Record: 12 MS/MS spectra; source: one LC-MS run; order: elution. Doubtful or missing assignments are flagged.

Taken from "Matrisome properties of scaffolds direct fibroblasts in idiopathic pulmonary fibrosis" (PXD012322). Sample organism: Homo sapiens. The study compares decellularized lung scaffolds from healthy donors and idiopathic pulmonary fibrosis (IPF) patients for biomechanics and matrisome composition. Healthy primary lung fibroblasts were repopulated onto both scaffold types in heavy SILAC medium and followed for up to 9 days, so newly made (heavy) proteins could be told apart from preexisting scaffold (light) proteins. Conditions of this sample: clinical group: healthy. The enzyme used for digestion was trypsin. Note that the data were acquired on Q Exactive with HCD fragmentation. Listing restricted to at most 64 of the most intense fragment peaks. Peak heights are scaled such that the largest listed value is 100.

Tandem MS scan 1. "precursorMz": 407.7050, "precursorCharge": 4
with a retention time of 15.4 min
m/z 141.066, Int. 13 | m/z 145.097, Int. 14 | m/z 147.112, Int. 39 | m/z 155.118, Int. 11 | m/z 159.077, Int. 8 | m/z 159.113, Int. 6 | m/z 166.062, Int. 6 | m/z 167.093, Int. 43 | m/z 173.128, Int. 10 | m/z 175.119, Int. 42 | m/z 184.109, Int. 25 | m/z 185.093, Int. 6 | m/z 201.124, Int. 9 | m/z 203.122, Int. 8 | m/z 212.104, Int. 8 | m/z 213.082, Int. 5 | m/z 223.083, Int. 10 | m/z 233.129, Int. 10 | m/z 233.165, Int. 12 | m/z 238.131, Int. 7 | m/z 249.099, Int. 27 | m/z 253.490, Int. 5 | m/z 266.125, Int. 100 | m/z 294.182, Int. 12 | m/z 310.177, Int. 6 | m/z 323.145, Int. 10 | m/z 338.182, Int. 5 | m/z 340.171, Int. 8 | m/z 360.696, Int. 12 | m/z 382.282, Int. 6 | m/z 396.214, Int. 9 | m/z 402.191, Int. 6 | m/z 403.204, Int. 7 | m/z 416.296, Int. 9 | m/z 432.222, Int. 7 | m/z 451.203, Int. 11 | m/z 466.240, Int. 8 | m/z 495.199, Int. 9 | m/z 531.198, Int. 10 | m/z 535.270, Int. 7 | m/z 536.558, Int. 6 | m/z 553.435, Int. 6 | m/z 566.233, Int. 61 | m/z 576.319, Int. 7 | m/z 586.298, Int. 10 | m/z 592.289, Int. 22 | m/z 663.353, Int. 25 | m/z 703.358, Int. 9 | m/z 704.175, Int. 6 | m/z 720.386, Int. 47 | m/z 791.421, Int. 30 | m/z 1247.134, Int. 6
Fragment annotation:
147.112 y_1
416.296 y_3
576.319 y_4
663.353 y_5
720.386 y_6
360.696 y_6++
791.421 y_7
396.214 y_7++
266.125 b_2
323.145 b_3
451.203 b_4
566.233 b_5
703.358 y_6-NH3
466.240 y_9-H2O++
238.131 a_2
403.204 p-H2O++++
141.066 int. GT-H2O
159.077 int. GT
Sequences that fit:
1) [Carbamidomethyl]-AHGQDLGTAGSC[Carbamidomethyl]LRK, 70%
2) something unlisted, 30%

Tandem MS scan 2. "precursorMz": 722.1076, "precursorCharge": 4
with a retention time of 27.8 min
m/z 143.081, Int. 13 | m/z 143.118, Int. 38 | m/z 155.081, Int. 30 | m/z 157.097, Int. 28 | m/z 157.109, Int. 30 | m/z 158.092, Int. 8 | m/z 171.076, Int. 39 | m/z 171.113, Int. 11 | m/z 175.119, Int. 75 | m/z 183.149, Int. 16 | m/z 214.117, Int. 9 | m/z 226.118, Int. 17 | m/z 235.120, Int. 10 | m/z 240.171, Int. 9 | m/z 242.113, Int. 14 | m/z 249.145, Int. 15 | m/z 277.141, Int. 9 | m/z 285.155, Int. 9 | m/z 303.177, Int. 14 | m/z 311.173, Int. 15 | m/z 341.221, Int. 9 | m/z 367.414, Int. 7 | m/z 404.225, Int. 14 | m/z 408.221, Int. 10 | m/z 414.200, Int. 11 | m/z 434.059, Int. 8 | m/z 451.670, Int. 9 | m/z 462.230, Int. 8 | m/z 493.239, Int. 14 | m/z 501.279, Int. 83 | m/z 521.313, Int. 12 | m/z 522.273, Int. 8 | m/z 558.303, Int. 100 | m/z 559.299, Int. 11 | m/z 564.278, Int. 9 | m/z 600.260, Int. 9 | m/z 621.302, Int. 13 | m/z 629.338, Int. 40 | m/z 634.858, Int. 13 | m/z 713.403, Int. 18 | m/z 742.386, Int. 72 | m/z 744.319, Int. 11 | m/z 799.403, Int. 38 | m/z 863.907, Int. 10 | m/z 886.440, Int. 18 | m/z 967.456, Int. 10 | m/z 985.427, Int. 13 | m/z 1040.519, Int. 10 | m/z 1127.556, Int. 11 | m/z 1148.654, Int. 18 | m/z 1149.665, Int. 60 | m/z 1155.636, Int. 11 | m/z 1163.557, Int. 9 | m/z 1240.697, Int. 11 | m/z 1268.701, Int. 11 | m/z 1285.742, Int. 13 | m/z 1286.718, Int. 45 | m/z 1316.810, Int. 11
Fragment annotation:
175.119 y_1
303.177 y_3
404.225 y_4
501.279 y_5
558.303 y_6
629.338 y_7
742.386 y_8
799.403 y_9
886.440 y_10
1040.519 y_12
1127.556 y_13
564.278 y_13++
863.907 y_19++
171.113 b_2
157.109 y_1-H2O
158.092 y_1-NH3
311.173 b_4-H2O
408.221 b_5-H2O
521.313 b_6-H2O
143.118 a_2
143.081 int. P[Oxidation]G-CO
155.081 int. GP
171.076 int. P[Oxidation]G
226.118 int. GPA
242.113 int. GAP[Oxidation]
414.200 int. P[Oxidation]GDK
493.239 int. PP[Oxidation]GPAG
600.260 int. P[Oxidation]GDKGE
Sequences that fit:
1) GLTGPIGPP[Oxidation]GPAGAP[Oxidation]GDKGESGPSGP[Oxidation]AGPTGAR, 35%
2) something unlisted, 65%

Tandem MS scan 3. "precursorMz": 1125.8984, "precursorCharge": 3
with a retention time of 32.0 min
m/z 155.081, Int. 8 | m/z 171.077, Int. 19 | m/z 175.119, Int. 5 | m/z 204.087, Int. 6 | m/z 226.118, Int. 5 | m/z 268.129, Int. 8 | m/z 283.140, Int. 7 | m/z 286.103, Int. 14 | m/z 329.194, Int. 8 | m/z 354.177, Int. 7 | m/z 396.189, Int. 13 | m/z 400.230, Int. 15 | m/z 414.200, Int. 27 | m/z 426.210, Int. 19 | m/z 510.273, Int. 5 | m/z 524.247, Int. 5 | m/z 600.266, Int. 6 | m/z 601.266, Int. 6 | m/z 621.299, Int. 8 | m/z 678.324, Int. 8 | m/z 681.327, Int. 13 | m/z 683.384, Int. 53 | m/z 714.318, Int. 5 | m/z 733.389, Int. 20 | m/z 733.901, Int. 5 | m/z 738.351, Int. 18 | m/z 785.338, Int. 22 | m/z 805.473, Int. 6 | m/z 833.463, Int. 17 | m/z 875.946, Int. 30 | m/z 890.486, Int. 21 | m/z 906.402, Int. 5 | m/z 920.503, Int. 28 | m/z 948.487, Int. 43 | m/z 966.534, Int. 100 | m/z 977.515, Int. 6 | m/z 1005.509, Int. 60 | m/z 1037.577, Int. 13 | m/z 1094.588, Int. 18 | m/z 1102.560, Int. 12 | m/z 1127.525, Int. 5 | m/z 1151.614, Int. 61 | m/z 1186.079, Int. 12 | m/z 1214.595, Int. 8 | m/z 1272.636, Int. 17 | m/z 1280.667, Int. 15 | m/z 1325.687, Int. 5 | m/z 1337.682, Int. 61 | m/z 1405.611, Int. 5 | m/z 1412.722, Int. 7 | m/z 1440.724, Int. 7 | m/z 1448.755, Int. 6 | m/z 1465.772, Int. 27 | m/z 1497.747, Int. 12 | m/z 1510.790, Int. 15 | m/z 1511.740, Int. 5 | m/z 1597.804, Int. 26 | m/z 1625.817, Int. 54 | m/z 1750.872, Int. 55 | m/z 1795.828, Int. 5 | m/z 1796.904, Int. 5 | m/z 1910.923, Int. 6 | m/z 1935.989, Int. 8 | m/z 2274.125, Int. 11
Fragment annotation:
175.119 y_1
329.194 y_3
400.230 y_4
683.384 y_7
966.534 y_10
1037.577 y_11
1094.588 y_12
1151.614 y_13
1280.667 y_14
1337.682 y_15
1465.772 y_16
733.389 y_16++
1750.872 y_19
875.946 y_19++
2274.125 y_25
1186.079 y_26++
1214.595 y_27++
426.210 b_4
681.327 b_7
738.351 b_8
948.487 b_10
1005.509 b_11
1102.560 b_12
1272.636 b_14
1440.724 b_16
1497.747 b_17
1625.817 b_18
1910.923 b_21
1448.755 y_16-NH3
977.515 a_11
1412.722 a_16
1597.804 a_18
155.081 int. GP
171.077 int. P[Oxidation]G
226.118 int. GPA
268.129 int. GPP[Oxidation]
283.140 int. GPAG
286.103 int. P[Oxidation]GD
354.177 int. PAGQ
396.189 int. P[Oxidation]GPAG
414.200 int. P[Oxidation]GDK
524.247 int. P[Oxidation]GPAGQ
600.266 int. P[Oxidation]GDKGE
Sequences that fit:
1) DGPRGPTGPIGPP[Oxidation]GPAGQP[Oxidation]GDKGEGGAP[Oxidation]GLP[Oxidation]GIAGPR, 70%
2) something unlisted, 30%

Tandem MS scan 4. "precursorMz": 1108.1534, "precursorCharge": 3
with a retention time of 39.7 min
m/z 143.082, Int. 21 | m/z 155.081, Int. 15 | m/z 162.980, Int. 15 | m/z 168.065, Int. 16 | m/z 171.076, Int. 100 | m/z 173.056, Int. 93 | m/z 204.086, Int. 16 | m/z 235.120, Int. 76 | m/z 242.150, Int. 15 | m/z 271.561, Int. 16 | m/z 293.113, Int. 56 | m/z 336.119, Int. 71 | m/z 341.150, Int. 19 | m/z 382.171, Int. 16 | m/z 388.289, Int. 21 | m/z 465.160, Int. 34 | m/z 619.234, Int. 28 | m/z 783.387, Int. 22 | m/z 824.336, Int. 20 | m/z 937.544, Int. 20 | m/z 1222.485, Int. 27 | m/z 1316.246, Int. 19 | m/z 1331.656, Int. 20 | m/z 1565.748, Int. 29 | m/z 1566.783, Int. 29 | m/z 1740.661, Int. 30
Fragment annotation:
388.289 y_3
937.544 y_8
1331.656 y_11
1565.748 y_13
783.387 y_13++
173.056 b_1
336.119 b_2
465.160 b_3
619.234 b_5-H2O
1740.661 b_14-NH3
235.120 int. PH
293.113 int. YE
Sequences that fit:
1) [Carbamyl]-EYEATLEEC[Carbamidomethyl]C[Carbamidomethyl]AKDDPHAC[Carbamidomethyl]YSTVFDKLK, 40%
2) something unlisted, 60%

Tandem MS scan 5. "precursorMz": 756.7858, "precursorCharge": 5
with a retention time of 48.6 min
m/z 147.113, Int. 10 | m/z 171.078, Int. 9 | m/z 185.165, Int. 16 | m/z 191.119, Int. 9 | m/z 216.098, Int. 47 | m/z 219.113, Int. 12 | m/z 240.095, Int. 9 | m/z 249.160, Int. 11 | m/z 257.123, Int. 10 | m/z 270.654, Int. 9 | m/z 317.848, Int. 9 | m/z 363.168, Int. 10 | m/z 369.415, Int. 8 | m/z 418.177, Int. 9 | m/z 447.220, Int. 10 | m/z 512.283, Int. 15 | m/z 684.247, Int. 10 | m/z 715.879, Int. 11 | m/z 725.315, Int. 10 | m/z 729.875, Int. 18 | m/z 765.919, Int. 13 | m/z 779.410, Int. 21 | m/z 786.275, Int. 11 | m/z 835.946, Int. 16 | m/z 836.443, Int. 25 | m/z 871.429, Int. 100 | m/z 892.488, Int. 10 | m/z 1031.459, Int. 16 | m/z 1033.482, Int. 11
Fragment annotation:
147.113 y_1
512.283 y_4
871.429 y_7
1031.459 y_8
729.875 b_12++
779.410 b_13++
835.946 b_14++
892.488 b_15++
216.098 b_3-NH3++
191.119 int. AF-CO
219.113 int. AF
257.123 int. QQ
363.168 int. FSQ
836.443 b_14++ 13C
Sequences that fit:
1) [Carbamidomethyl]-FKDLGEEHFKGLVLIAFSQYLQQC[Carbamidomethyl]PFDEHVK, 25%
2) something unlisted, 75%

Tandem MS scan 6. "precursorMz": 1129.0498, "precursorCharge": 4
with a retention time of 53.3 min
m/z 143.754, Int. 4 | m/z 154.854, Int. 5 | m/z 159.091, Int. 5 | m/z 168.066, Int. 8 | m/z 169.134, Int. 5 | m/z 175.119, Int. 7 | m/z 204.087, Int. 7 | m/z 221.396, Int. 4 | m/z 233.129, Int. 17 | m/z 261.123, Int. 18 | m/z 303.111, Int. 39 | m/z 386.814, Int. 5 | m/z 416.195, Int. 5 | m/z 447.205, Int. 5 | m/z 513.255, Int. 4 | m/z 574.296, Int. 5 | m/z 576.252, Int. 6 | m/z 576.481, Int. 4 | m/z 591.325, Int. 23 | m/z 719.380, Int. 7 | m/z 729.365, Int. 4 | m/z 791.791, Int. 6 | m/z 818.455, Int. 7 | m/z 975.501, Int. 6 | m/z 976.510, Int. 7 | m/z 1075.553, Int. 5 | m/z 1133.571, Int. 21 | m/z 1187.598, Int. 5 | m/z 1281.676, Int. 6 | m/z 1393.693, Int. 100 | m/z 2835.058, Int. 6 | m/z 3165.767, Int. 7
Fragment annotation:
175.119 y_1
591.325 y_5
719.380 y_6
818.455 y_7
1133.571 y_9
1393.693 y_11
574.296 y_5-NH3
233.129 int. PY-CO
261.123 int. PY
447.205 int. PYW
159.091 W immonium
Sequences that fit:
1) VGVNDFC[Carbamidomethyl]PMGFGVKRAYYN[Deamidated]GISLFNNPVPYWEVQPATFR at M+2, 35%
2) VGVNDFC[Carbamidomethyl]PMGFGVKRAYYNGISLFN[Deamidated]NPVPYWEVQPATFR at M+2, 5%
3) VGVN[Deamidated]DFC[Carbamidomethyl]PMGFGVKRAYYNGISLFNNPVPYWEVQPATFR at M+2, 5%
4) VGVNDFC[Carbamidomethyl]PMGFGVKRAYYNGISLFNN[Deamidated]PVPYWEVQPATFR at M+2, 5%
5) something unlisted, 50%

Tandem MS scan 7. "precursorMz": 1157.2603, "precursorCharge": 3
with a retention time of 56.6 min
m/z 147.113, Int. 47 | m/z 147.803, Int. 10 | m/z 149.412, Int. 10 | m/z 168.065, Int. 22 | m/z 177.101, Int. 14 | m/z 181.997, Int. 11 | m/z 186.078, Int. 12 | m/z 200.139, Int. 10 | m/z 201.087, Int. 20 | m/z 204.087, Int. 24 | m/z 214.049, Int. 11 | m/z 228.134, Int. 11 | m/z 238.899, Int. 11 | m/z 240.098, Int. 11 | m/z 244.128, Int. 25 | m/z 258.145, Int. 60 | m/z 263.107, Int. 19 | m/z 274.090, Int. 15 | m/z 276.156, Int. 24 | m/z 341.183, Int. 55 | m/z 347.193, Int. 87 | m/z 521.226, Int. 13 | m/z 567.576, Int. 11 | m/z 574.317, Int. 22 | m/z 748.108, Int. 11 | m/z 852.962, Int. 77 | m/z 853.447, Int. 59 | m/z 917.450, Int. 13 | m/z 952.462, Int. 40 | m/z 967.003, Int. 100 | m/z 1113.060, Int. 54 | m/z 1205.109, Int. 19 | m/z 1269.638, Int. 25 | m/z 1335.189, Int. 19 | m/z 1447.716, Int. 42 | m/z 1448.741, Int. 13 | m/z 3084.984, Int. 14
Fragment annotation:
147.113 y_1
276.156 y_2
347.193 y_3
574.317 y_5
967.003 b_16++
1113.060 b_18++
1205.109 b_20++
1269.638 b_21++
1447.716 b_24++
258.145 y_2-H2O
177.101 a_2
200.139 int. LN-CO
201.087 int. AE
228.134 int. LN
521.226 int. LDYE
Sequences that fit:
1) GFMYDRPLRLNLLDLDYELAEQLDNIAEK at M+2, 90%
Backbone bonds with an ion: 8 of 28

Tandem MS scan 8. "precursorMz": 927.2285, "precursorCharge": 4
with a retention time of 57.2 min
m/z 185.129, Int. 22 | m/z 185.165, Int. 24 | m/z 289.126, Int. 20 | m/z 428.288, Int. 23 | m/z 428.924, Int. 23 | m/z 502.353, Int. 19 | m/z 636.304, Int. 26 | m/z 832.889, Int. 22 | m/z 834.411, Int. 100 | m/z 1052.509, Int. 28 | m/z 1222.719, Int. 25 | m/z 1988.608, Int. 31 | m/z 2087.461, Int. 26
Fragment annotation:
636.304 y_5
834.411 y_7
1052.509 y_9
Sequences that fit:
1) FSMLVAAIQSAGLTETLNREGVYTVFAPTNEAFR at M+2, 60%
2) something unlisted, 40%

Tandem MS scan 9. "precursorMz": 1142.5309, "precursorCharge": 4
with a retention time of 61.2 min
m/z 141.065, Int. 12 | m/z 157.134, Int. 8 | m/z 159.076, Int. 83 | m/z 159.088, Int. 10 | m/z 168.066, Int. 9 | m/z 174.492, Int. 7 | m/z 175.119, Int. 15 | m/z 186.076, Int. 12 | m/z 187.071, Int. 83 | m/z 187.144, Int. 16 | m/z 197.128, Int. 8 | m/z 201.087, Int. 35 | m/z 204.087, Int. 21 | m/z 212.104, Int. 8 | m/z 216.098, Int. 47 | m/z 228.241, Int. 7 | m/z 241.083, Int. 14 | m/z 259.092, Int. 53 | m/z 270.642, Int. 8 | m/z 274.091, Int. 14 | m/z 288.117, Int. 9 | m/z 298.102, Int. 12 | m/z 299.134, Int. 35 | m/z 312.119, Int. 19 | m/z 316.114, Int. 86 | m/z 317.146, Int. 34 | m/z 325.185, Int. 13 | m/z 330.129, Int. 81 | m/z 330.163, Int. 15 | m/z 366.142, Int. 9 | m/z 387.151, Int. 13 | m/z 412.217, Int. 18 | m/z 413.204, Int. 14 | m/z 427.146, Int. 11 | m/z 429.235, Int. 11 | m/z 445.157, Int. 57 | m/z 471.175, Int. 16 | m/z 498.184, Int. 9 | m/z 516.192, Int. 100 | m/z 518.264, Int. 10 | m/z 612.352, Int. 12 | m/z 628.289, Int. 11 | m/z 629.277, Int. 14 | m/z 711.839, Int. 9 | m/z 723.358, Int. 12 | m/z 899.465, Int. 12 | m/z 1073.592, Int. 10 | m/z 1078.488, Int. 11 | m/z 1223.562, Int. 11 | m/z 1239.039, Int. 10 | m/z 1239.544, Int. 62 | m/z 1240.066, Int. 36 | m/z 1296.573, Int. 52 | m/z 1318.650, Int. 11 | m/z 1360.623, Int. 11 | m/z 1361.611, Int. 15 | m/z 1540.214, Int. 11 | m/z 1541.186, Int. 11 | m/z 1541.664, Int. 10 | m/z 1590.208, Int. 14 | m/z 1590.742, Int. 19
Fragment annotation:
175.119 y_1
612.352 y_6
187.071 b_2
316.114 b_3
445.157 b_4
516.192 b_5
629.277 b_6
298.102 b_3-H2O
427.146 b_4-H2O
498.184 b_5-H2O
159.076 a_2
288.117 a_3
299.134 int. SQT-H2O
312.119 int. AEE-H2O
317.146 int. SQT
330.129 int. AEE
330.163 int. TID
429.235 int. DTIV
Sequences that fit:
1) DAEEAISQTIDTIVDMIKNNVEQVC[Carbamidomethyl]C[Carbamidomethyl]SFEC[Carbamidomethyl]QPARGPP[Oxidation]GLR at M+3, 40%
2) DAEEAISQTIDTIVDM[Oxidation]IKNN[Deamidated]VEQVC[Carbamidomethyl]C[Carbamidomethyl]SFEC[Carbamidomethyl]QPARGPPGLR at M+2, 5%
3) DAEEAISQTIDTIVDM[Oxidation]IKN[Deamidated]NVEQVC[Carbamidomethyl]C[Carbamidomethyl]SFEC[Carbamidomethyl]QPARGPPGLR at M+2, 5%
4) something unlisted, 50%

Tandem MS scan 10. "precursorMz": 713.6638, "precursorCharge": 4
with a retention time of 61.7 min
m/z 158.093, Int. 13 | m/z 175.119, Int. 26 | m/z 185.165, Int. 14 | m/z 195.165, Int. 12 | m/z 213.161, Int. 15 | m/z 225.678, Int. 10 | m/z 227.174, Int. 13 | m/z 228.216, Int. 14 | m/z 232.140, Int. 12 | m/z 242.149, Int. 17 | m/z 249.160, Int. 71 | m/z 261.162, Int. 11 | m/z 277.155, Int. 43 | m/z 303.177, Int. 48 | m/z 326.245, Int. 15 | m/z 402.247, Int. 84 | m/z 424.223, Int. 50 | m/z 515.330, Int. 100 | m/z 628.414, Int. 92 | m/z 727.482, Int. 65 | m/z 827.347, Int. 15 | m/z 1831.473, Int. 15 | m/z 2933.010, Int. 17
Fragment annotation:
175.119 y_1
232.140 y_2
303.177 y_3
402.247 y_4
515.330 y_5
628.414 y_6
727.482 y_7
277.155 b_2
424.223 b_3
158.093 y_1-NH3
249.160 a_2
185.165 int. VL-CO
213.161 int. VL
227.174 int. LL
242.149 int. LQ
261.162 int. IF
326.245 int. LVL
Sequences that fit:
1) YIFVKSAGSRIEDGVLQFLVLLVAGR at M+1, 90%
Backbone bonds with an ion: 9 of 25

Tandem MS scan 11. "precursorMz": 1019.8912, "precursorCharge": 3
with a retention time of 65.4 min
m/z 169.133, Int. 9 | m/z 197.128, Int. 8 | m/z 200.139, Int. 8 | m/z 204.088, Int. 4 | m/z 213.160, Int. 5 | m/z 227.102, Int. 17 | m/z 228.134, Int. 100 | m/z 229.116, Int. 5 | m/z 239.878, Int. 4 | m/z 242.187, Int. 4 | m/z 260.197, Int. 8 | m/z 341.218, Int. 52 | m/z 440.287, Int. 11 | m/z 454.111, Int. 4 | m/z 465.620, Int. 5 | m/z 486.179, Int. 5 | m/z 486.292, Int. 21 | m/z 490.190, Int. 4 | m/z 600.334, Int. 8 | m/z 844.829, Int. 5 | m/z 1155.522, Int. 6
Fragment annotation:
260.197 y_2
486.292 y_4
600.334 y_5
228.134 b_2
341.218 b_3
440.287 b_4
242.187 y_2-H2O
200.139 a_2
169.133 int. PV-CO
197.128 int. PV
213.160 int. LV
227.102 int. EP
229.116 int. VE
Sequences that fit:
1) [Carbamyl]-ALLVEPVINSYLLAERDLYLENPEIK, 40%
2) something unlisted, 60%

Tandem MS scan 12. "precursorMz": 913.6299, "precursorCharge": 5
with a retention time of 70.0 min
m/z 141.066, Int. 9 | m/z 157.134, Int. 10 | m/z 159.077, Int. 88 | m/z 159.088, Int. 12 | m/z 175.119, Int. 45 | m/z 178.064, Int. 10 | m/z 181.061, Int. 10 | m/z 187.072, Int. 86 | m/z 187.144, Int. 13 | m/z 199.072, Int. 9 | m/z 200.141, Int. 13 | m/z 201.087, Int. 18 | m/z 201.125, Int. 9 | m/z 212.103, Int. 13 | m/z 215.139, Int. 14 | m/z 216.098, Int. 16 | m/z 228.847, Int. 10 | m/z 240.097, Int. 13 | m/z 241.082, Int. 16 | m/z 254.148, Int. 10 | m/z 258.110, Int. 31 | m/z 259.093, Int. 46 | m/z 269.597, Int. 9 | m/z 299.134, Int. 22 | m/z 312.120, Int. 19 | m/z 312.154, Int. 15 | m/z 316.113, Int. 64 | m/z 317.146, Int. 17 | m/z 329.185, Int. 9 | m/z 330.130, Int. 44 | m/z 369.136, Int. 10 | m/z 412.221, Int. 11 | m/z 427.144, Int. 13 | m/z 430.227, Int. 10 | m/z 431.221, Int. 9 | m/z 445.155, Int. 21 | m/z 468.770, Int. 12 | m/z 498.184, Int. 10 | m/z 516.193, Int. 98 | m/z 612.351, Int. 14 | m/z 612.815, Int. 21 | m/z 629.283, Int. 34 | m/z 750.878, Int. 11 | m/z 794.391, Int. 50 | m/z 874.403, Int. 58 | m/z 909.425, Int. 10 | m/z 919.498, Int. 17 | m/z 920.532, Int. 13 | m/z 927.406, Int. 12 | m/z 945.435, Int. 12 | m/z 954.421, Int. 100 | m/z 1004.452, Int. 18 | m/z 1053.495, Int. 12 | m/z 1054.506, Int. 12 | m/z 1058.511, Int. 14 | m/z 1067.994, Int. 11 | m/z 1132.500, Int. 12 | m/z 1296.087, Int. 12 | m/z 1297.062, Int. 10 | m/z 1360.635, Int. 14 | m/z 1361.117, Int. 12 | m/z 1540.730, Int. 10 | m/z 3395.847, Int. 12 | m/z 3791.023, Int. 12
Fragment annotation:
175.119 y_1
612.351 y_6
468.770 y_9++
612.815 y_11++
750.878 y_13++
794.391 y_14++
874.403 y_15++
954.421 y_16++
1067.994 y_18++
1132.500 y_19++
1296.087 y_22++
187.072 b_2
316.113 b_3
445.155 b_4
516.193 b_5
629.283 b_6
1058.511 b_10
919.498 y_9-NH3
427.144 b_4-H2O
498.184 b_5-H2O
927.406 b_9-H2O
159.077 a_2
187.144 int. TI-CO
201.087 int. AE
201.125 int. IS
215.139 int. TI
216.098 int. SQ
240.097 int. EQ-H2O
241.082 int. EE-H2O
258.110 int. EQ
259.093 int. EE
299.134 int. SQT-H2O
312.120 int. AEE-H2O
317.146 int. SQT
329.185 int. ISQ
330.130 int. AEE
430.227 int. ISQT
Sequences that fit:
1) DAEEAISQTIDTIVDMIKNNVEQVC[Carbamidomethyl]C[Carbamidomethyl]SFEC[Carbamidomethyl]QPARGPP[Oxidation]GLR, 35%
2) something unlisted, 65%